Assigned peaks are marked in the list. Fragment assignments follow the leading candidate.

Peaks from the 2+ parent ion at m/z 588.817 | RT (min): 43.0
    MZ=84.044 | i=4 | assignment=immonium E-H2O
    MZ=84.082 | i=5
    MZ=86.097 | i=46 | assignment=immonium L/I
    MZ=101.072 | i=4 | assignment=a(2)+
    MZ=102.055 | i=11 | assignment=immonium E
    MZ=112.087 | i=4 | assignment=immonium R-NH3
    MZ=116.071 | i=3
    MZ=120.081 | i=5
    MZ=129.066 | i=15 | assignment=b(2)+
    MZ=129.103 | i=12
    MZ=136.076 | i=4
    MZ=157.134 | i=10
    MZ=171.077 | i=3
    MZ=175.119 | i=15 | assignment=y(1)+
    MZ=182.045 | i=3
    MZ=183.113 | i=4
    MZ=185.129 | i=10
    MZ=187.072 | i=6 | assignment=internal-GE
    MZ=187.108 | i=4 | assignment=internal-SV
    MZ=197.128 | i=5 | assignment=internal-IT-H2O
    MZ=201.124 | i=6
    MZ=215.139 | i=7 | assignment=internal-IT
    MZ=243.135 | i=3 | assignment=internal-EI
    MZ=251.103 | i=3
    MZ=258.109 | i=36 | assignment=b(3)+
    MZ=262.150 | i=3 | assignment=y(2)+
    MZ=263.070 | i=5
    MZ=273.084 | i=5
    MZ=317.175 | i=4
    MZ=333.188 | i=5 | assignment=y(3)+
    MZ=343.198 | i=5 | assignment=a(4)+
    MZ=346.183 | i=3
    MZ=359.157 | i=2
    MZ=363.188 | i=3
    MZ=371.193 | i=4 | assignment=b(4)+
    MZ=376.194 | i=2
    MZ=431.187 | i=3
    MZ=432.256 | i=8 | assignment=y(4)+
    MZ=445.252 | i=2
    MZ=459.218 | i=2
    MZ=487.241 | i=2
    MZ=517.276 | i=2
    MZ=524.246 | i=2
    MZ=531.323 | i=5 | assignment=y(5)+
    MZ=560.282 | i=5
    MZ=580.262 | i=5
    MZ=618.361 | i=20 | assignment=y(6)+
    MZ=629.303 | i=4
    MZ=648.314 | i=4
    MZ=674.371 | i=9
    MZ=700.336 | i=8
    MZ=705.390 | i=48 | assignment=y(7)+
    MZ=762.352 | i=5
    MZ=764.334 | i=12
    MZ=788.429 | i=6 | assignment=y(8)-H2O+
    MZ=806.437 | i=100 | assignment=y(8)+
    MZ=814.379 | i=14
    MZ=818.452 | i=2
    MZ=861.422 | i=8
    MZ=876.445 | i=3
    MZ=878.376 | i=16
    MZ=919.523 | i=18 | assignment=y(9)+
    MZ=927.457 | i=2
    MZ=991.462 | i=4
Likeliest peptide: AGEITSSVVASR (high, 99%)
Mods: none | Monoisotopic mass: 1175.6146 Da | Explained intensity: 65% | Backbone bonds with an ion: 10 of 11 | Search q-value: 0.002 | Source protein: Oligophrenin-1 (OPHN1, O60890) | Measured neutral mass: 1175.619 Da

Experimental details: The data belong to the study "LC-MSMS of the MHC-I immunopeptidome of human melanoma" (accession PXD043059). Sample: Homo sapiens. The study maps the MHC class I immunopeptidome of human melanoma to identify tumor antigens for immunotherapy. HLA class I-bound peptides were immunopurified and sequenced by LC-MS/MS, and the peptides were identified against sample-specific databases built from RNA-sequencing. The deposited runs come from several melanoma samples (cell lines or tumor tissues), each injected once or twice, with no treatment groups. Conditions of this sample: extract: MHC class I immunoprecipitated peptides. No enzymatic digestion preceded the measurement of these peptides. Acquired on orbitrap.